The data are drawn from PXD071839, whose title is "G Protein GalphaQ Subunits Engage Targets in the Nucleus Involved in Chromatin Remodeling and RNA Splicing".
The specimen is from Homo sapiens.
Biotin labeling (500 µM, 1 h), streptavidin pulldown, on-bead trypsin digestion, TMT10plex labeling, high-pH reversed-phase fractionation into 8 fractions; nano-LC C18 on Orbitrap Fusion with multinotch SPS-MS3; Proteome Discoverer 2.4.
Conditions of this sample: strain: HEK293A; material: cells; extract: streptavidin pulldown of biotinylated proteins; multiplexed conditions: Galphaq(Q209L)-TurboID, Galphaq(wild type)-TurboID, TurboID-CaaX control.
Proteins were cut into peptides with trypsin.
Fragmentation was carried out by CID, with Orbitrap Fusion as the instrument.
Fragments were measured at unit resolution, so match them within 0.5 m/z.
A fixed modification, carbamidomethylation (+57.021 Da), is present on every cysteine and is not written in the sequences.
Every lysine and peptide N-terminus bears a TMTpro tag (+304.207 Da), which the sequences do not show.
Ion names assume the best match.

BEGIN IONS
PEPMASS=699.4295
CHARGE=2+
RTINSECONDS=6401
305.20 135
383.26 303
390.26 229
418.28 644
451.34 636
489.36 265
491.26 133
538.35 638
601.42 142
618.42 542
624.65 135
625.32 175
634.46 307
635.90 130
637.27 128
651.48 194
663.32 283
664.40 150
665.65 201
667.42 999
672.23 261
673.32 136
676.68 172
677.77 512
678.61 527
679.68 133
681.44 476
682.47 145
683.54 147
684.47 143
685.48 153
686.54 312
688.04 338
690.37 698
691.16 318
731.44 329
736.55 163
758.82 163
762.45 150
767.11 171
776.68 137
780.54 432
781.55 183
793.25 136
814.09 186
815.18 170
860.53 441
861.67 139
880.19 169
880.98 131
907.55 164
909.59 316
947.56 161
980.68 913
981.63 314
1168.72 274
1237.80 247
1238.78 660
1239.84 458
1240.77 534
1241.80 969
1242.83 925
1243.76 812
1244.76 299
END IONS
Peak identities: 451.34: y1, 538.35: y2, 667.42: y3, 780.54: y4, 909.59: y5, 980.68: y6, 418.28: b1, 489.36: b2, 618.42: b3, 731.44: b4, 860.53: b5, 947.56: b6, 762.45: y4-H2O, 390.26: a1, 690.37: parent-H2O^2+, 781.55: y4 iso1, 861.67: b5 iso1, 981.63: y6 iso1
Proposed peptide: IAELESK - 98%
Mods: only the fixed ones; Precursor error: +1.6 ppm; Share of listed intensity explained: 38%; Bonds covered: 6 of 6; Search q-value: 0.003; Observed mass: 1396.844 Da